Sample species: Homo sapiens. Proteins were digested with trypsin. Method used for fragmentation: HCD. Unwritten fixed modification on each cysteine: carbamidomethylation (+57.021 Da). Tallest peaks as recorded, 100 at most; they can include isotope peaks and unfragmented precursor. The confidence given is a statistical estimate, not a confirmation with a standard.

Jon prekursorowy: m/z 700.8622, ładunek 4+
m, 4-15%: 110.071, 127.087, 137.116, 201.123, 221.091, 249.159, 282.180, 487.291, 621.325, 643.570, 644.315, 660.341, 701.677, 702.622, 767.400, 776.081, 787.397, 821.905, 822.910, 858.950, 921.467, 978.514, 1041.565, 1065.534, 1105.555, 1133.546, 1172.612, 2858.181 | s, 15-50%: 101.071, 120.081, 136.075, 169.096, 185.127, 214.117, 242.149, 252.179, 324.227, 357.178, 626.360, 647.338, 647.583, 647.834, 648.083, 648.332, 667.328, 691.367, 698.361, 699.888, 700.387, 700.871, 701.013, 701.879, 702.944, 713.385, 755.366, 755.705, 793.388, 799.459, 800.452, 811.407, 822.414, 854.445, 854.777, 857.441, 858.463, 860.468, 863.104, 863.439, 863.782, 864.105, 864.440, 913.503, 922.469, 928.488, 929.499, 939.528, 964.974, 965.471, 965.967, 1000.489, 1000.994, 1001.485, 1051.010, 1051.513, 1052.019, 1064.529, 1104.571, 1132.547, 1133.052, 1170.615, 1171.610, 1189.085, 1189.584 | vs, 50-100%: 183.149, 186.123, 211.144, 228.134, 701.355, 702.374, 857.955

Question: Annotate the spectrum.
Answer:
y10	1104.571
y11(2+)	621.325
y14(2+)	821.905
y15(2+)	857.441
y16(2+)	921.467
y17(2+)	964.974
y18(2+)	1000.489
y18(3+)	667.328
y19(2+)	1051.010
y20(2+)	1132.547
y20(3+)	755.366
y21(2+)	1189.085
y23(3+)	863.104
y23(4+)	647.583
b2	214.117
a2	186.123
VAA internal	242.149
PIL internal	324.227
DVAA internal	357.178
PILY internal	487.291
imm. Q	101.071
imm. H	110.071
imm. Y	136.075
y23(4+) M+1	647.834
y23(4+) M+2	648.083
y23(4+) M+3	648.332
y20(3+) M+1	755.705
y14(2+) M+1	822.414
y14(2+) M+2	822.910
y23(3+) M+1	863.439
y17(2+) M+1	965.471
y17(2+) M+2	965.967
y18(2+) M+1	1000.994
y19(2+) M+1	1051.513
y19(2+) M+2	1052.019
y20(2+) M+1	1133.052
y20(2+) M+2	1133.546
y21(2+) M+1	1189.584

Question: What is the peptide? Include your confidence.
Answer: NVPILYTASQACLQHPDVAAYKANR
Estimated confidence: 0.99